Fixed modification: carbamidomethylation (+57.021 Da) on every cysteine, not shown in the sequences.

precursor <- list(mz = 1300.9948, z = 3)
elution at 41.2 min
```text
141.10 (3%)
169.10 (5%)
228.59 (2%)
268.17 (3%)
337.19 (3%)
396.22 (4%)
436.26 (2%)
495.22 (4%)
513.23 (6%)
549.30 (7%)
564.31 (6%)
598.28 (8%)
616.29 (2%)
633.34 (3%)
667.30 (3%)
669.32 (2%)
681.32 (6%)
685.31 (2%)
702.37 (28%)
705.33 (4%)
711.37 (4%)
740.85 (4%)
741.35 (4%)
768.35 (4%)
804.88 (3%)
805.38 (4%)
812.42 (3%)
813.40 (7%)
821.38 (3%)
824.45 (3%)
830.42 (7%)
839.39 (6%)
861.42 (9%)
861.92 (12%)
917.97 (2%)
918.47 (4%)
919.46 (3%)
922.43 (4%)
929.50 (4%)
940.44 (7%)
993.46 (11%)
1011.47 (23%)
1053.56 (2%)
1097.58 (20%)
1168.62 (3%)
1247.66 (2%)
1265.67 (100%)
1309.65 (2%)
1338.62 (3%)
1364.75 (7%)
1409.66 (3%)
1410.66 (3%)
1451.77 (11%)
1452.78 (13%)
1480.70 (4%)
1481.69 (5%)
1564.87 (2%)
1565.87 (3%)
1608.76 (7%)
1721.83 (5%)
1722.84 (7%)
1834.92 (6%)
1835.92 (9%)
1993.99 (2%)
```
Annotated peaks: {"702.37": "y6", "830.42": "y7 +Q", "929.50": "y8 +V", "1097.58": "y10 +PA", "549.30": "y10²⁺", "1168.62": "y11 +A", "1265.67": "y12 +P", "633.34": "y12²⁺", "1364.75": "y13 +V", "1451.77": "y14 +S", "1564.87": "y15 +L", "513.23": "b5", "681.32": "b7 +PA", "768.35": "b8 +S", "839.39": "b9 +A", "940.44": "b10 +T", "1011.47": "b11 +A", "1338.62": "b14 +PTE", "1409.66": "b15 +A", "705.33": "b15²⁺", "1480.70": "b16 +A", "740.85": "b16²⁺", "1608.76": "b17 +Q", "804.88": "b17²⁺", "1721.83": "b18 +I", "861.42": "b18²⁺", "1834.92": "b19 +I", "917.97": "b19²⁺", "812.42": "y7-H2O", "813.40": "y7-NH3", "1247.66": "y12-H2O", "824.45": "y16-H2O²⁺", "495.22": "b5-H2O", "821.38": "b9-H2O", "922.43": "b10-H2O", "993.46": "b11-H2O", "1309.65": "b28-H2O²⁺", "141.10": "int PA-CO", "169.10": "int PA", "268.17": "int VPA", "337.19": "int PAPA", "396.22": "int PAVQ", "436.26": "int PAPAV", "564.31": "int PAPAVQ", "598.28": "int PTEAAQ", "741.35": "b16²⁺ M+1", "805.38": "b17²⁺ M+1", "861.92": "b18²⁺ M+1", "918.47": "b19²⁺ M+1", "1410.66": "b15 M+1", "1452.78": "y14 M+1", "1481.69": "b16 M+1", "1565.87": "y15 M+1", "1722.84": "b18 M+1", "1835.92": "b19 M+1"}
Leading candidate: [-17.0265]-QKGDTPASATAPTEAAQIISAAGDTLSVPAPAVQPEESLK
How sure: near certain, 99%
Formula: C168H274N44O62; Mass error: -0.4 ppm; Bonds covered: 21 of 39

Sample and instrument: This sample is of Homo sapiens origin. Recorded for this sample: material: stress granule immunoprecipitate; genotype: FUS wild type; treatment: anti-GFP pull-down (GFP-G3BP1); stress: sodium arsenite 0.5 mM. Cleavage enzyme: trypsin. Spectra were recorded on Orbitrap Exploris 480 using HCD fragmentation.